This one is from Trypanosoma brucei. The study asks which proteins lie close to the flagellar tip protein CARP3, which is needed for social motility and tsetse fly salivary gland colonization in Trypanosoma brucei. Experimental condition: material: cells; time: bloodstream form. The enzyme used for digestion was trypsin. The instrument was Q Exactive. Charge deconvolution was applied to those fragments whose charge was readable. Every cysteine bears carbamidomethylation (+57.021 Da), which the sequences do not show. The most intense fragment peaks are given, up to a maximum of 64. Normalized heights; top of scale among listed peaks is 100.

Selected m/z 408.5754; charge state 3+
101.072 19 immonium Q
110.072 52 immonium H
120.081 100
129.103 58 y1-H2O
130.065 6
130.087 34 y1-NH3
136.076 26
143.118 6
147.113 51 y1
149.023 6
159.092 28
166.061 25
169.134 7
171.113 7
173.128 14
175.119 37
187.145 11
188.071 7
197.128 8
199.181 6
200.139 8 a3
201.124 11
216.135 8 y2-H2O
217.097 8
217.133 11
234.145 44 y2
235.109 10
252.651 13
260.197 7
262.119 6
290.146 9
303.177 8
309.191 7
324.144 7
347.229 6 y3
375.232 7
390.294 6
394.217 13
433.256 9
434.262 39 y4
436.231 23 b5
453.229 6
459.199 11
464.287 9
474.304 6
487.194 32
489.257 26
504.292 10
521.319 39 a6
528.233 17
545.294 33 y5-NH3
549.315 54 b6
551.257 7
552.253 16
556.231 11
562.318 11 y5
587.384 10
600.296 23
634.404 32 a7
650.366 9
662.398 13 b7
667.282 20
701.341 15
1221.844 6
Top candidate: GGLHALLQSLSK
P(correct): 0.99
Also possible: -
Molecular formula: C54H94N16O16 | Bonds covered: 7 of 11 | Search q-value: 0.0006 | Protein's organism: Trypanosoma brucei | Observed mass: 1222.704 Da